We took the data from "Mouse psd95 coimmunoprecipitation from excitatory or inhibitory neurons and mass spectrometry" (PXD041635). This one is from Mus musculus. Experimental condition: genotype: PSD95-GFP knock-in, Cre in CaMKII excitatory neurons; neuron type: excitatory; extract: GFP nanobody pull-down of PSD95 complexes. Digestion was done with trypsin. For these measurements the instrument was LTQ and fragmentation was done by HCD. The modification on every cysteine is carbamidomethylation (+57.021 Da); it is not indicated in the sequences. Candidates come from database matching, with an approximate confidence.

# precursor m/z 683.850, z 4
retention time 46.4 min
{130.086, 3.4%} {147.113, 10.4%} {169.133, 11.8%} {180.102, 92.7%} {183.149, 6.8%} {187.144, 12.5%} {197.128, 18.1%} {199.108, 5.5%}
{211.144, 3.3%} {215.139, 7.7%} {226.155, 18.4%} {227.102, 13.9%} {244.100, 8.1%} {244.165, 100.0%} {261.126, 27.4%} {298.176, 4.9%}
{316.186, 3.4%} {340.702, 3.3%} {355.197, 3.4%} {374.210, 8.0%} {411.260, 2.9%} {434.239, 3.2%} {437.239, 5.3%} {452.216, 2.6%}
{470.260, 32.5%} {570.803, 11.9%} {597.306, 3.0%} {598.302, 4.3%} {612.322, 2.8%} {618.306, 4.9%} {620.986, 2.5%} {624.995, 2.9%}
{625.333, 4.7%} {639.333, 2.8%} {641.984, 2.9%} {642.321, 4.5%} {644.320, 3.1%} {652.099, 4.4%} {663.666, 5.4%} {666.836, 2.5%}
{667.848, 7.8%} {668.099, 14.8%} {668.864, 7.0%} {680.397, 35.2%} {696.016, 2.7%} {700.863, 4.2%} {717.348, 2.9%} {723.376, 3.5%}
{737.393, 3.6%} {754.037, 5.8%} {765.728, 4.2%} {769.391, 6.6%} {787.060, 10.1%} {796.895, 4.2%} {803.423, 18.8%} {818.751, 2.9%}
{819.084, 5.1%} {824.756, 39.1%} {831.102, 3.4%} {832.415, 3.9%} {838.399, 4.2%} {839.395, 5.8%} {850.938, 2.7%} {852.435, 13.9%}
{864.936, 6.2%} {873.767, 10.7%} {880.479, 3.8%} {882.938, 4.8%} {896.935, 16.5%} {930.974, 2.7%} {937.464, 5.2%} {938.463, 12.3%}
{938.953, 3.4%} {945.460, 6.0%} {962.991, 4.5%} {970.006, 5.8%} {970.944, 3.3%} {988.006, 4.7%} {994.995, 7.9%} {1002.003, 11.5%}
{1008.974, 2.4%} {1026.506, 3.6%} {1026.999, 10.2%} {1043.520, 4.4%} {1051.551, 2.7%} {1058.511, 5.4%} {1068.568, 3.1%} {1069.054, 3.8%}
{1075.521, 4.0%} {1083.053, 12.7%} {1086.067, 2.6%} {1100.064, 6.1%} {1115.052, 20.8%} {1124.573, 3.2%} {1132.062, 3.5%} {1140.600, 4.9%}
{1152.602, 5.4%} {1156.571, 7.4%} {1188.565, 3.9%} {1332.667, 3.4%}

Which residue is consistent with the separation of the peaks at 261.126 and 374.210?
They sit 113.084 apart, and that matches leucine or isoleucine (L/I) (residue mass 113.084).

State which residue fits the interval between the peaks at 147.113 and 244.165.
They sit 97.052 apart, and that matches proline (P) (residue mass 97.053).

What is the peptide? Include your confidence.
1. LM[Oxidation]LVEEELRRDHPAM[Oxidation]AEPLPEPK [0.99]

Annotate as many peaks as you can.
147.11: y1; 244.17: y2; 470.26: y4; 680.40: y6; 340.70: y6++; 880.48: y8; 598.30: y11++; 1332.67: y12; 666.84: y12++; 625.00: y16+++; 754.04: y19+++; 787.06: y20+++; 824.76: y21+++; 873.77: y22+++; 261.13: b2; 374.21: b3; 700.86: b11++; 769.39: b12++; 618.31: b15+++; 641.98: b16+++; 1027.00: b17++; 1075.52: b18++; 717.35: b18+++; 1132.06: b19++; 130.09: y1-NH3; 226.16: y2-H2O; 355.20: y3-H2O; 197.13: b2-CH4SO; 667.85: precursor-CH4SO++++; 437.24: int. EPLP; 625.33: y16+++ M+1; 642.32: b16+++ M+1; 668.10: precursor-CH4SO++++ M+1

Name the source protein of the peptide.
Ras/Rap GTPase-activating protein SynGAP (Syngap1, F6SEU4), residues 1263 to 1285.